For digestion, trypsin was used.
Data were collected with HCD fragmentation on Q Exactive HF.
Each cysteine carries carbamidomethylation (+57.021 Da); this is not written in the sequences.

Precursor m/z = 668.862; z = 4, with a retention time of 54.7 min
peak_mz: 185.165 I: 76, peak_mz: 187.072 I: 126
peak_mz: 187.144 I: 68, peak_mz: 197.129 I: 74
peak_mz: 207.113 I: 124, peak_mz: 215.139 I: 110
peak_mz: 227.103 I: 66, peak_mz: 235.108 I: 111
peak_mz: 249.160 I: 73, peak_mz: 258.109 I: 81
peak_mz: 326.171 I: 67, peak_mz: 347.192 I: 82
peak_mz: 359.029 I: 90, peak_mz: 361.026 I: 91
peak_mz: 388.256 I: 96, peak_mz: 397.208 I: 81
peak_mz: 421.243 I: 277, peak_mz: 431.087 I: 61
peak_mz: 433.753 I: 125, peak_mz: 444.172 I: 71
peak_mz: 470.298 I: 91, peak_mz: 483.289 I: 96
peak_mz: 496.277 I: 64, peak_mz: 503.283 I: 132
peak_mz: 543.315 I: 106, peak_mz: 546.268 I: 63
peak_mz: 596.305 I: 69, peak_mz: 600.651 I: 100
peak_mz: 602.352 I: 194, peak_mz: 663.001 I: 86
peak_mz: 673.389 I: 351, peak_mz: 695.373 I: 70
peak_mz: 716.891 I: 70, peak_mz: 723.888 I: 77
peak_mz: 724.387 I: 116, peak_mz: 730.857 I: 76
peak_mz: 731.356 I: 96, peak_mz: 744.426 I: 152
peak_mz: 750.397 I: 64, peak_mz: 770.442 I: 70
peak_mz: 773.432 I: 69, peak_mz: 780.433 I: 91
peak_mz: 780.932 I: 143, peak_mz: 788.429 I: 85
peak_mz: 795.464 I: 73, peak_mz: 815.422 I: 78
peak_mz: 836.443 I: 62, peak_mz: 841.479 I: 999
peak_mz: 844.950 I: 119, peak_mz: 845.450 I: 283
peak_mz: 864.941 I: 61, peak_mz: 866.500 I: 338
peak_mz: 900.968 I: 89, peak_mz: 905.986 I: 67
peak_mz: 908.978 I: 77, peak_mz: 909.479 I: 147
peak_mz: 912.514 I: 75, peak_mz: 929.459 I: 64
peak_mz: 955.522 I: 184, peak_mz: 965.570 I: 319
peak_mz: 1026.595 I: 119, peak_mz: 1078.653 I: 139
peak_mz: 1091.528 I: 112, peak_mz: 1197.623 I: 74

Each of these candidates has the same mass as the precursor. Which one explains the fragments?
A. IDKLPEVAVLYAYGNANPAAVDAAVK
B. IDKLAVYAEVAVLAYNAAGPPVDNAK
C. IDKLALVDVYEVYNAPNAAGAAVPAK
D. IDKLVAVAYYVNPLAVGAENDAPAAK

A (IDKLPEVAVLYAYGNANPAAVDAAVK).

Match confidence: confident, 99%
What each peak is: {"187.072": "internal DA", "207.113": "internal YA-CO", "227.103": "internal PE", "235.108": "internal YA", "258.109": "internal DAA", "326.171": "internal PEV", "388.256": "y4", "397.208": "internal PEVA", "421.243": "y9 2+", "433.753": "b8 2+", "470.298": "b4", "483.289": "b9 2+", "496.277": "internal PEVAV", "503.283": "y5", "602.352": "y6", "673.389": "y7", "744.426": "y8", "795.464": "b7", "841.479": "y9", "866.500": "b8", "955.522": "y10", "965.570": "b9", "1078.653": "b10", "1197.623": "y13"}